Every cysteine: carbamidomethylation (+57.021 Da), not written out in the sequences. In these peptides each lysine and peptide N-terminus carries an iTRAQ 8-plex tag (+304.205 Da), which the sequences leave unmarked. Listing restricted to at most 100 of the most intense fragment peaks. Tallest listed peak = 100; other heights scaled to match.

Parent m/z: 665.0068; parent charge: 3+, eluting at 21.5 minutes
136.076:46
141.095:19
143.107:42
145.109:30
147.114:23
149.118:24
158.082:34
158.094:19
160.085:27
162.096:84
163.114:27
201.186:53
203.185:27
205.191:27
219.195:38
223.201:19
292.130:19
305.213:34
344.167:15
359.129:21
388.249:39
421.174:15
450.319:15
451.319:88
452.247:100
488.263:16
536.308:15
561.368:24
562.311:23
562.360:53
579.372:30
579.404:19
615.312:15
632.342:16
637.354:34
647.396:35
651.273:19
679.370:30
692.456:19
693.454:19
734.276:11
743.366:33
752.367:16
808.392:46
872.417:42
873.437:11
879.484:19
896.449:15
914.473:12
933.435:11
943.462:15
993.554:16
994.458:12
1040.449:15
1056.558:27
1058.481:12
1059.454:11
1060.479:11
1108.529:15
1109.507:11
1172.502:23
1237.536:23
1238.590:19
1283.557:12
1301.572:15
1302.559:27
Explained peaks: 451.319: y1; 579.372: y2; 692.456: y3; 452.247: b1; 615.312: b2; 743.366: b3; 872.417: b4; 943.462: b5; 1058.481: b6; 1172.502: b7; 1301.572: b8; 561.368: y2-H2O; 562.360: y2-NH3; 679.370: b3-CH4SO; 1040.449: b6-H2O; 1108.529: b7-CH4SO; 1283.557: b8-H2O; 421.174: YQE internal; 136.076: Imm-Y; 305.213: tag ion
Possible peptides:
* M(ox)YQEADNEIQK	99%
Chemical formula: C71[13C]14H137N21[15N]2O29S | Matched intensity: 37% | Bond coverage: 10 of 10 | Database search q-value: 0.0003 | Organism: Felis catus | Precursor neutral mass: 1991.999 Da

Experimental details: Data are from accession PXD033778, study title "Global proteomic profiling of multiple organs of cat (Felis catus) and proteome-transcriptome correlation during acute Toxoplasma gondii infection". Species of origin: Felis catus. Proteins were subjected to digestion with trypsin. Spectra from TripleTOF 5600.